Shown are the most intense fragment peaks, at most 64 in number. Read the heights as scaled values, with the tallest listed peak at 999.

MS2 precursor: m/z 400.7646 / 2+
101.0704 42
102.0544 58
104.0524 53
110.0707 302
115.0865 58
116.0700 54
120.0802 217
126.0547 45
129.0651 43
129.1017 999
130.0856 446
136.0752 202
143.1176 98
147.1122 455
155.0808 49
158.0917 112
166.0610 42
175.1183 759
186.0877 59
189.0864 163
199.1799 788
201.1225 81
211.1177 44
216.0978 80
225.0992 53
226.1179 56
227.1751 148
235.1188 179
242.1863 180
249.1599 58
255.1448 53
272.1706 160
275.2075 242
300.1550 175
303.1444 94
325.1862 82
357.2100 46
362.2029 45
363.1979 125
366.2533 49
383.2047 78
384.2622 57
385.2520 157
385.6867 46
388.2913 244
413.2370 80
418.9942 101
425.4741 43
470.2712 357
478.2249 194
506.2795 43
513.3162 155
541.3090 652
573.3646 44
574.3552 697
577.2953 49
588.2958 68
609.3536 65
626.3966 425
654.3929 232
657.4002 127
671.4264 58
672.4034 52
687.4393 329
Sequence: LLADLKK - 65% or IIADIKK - 30%
I/L variants: identical fragment masses.
Interpreted peaks for the leading candidate: 147.1122: y1 +K; 275.2075: y2 +K; 388.2913: y3 +L; 574.3552: y5 +AD; 687.4393: y6 +L; 227.1751: b2 +LL; 413.2370: b4 +AD; 129.1017: y1-H2O; 130.0856: y1-NH3; 199.1799: a2; 300.1550: internal-LAD; 357.2100: internal-DLK

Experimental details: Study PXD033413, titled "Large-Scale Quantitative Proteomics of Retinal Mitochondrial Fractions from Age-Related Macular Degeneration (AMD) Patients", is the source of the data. Species of origin: Homo sapiens. Sample conditions: material: retinal pigment epithelium, organelle-enriched fraction; clinical group: early AMD (Minnesota Grading System stage 2). Proteolysis was carried out with trypsin. The instrument used was Orbitrap Fusion Lumos.